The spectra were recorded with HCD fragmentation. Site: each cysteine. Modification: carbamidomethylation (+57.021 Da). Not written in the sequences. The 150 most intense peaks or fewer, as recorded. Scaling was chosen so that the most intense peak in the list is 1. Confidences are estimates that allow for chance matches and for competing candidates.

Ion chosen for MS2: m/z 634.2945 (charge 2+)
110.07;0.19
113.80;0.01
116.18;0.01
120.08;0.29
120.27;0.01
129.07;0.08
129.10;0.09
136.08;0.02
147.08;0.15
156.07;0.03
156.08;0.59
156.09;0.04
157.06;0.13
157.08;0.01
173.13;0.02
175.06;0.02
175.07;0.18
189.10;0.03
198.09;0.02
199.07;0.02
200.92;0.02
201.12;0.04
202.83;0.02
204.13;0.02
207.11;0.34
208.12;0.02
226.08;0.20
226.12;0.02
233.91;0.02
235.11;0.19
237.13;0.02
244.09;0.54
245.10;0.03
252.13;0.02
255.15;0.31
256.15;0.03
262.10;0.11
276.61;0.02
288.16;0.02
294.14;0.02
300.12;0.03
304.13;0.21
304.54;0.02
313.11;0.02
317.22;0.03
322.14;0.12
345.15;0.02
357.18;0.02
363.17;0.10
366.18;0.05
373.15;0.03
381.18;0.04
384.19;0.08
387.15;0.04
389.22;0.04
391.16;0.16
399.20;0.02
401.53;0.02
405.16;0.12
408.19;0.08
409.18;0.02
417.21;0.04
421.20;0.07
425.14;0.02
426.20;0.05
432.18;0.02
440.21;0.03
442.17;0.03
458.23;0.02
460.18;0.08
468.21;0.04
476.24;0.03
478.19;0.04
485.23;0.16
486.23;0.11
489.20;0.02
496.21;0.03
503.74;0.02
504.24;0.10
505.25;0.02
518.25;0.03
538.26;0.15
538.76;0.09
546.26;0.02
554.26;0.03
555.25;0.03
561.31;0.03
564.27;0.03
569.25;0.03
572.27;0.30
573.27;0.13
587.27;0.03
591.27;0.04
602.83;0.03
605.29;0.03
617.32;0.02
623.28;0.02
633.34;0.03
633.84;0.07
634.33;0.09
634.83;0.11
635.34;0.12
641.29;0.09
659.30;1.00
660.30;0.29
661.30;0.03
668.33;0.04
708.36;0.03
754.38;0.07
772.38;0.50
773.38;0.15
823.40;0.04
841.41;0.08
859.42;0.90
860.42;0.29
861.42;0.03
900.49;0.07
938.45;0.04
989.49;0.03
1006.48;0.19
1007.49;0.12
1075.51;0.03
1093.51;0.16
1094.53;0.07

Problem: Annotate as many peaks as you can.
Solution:
y1+ +H 156.08
y2+ +V 255.15
y3+ +E 384.19
y4+ +T 485.23
y5+ +S 572.27
y6+ +S 659.30
y7+ +L 772.38
y8+ +S 859.42
y9+ +F 1006.48
y10+ +S 1093.51
b2+ +SS 175.07
b3+ +S 262.10
b4+ +F 409.18
b5+ +S 496.21
y2-H2O+ 237.13
y3-H2O+ 366.18
y5-H2O+ 554.26
y6-H2O+ 641.29
y7-H2O+ 754.38
y8-H2O+ 841.41
y8-H2O++ 421.20
y10-H2O+ 1075.51
y10-H2O++ 538.26
b2-H2O+ 157.06
b3-H2O+ 244.09
b4-H2O+ 391.16
b5-H2O+ 478.19
b6-H2O+ 591.27
a2+ 147.08
a4+ 381.18
a5+ 468.21
int SL-CO 173.13
int SL 201.12
int SF-CO 207.11
int SF 235.11
int SLS 288.16
int SSF-H2O 304.13
int SSF 322.14
int SSTE 405.16
immonium H 110.07
immonium F 120.08
y1+ iso1 157.08
int SF-CO iso1 208.12
b3-H2O+ iso1 245.10
y2+ iso1 256.15
y4+ iso1 486.23
y10-H2O++ iso1 538.76
y5+ iso1 573.27
y6+ iso1 660.30
y6+ iso2 661.30
y7+ iso1 773.38
y8+ iso1 860.42
y8+ iso2 861.42
y9+ iso1 1007.49

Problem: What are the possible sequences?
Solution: SSSFSLSSTEVH
How sure: 0.99

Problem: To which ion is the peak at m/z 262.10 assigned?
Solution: For m/z 262.10, the assignment is b3+: the first 3 residues (SSS), charge 1+.